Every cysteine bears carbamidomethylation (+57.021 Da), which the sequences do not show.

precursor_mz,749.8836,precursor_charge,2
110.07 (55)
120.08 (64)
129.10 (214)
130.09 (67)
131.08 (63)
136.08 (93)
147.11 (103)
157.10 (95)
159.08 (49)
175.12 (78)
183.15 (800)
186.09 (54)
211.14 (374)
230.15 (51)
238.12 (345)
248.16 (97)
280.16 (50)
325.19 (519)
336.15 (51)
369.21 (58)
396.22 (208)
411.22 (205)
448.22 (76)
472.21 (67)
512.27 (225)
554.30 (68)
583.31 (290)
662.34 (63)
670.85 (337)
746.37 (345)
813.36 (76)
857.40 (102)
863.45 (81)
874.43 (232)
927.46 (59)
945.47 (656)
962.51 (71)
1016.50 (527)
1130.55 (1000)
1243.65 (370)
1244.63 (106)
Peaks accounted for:
y1-H2O+ 129.10
y1-NH3+ 130.09
a2+ 131.08
Y immonium 136.08
y1+ 147.11
b2+ 159.08
int PL-CO 183.15
int NA 186.09
int PL 211.14
y2-H2O+ 230.15
b3-H2O+ 238.12
y2+ 248.16
int PLN 325.19
int YAT 336.15
b4+ 369.21
int PLNA 396.22
y3+ 411.22
y4+ 512.27
b6+ 554.30
y5+ 583.31
y12++ 670.85
y6+ 746.37
y7-NH3+ 857.40
y7+ 874.43
y8-H2O+ 927.46
y8+ 945.47
y9+ 1016.50
y10+ 1130.55
Candidates, best first:
#1 ASPLNAAQYATYTK | 99%
Mods: none; Theoretical neutral mass: 1497.7464 Da; Precursor error: +4.2 ppm; Share of listed intensity explained: 85%; Bond coverage: 11 of 13; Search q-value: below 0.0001; Measured neutral mass: 1497.753 Da; Residues whose order the peaks leave open: A1-S2, P3-L4

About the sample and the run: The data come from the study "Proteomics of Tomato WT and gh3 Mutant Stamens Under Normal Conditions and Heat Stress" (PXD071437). Sample species: Solanum lycopersicum. Sample conditions: strain: Micro-Tom; material: stamens from 10 mm floral buds. Protease: trypsin. Which instrument? Q Exactive.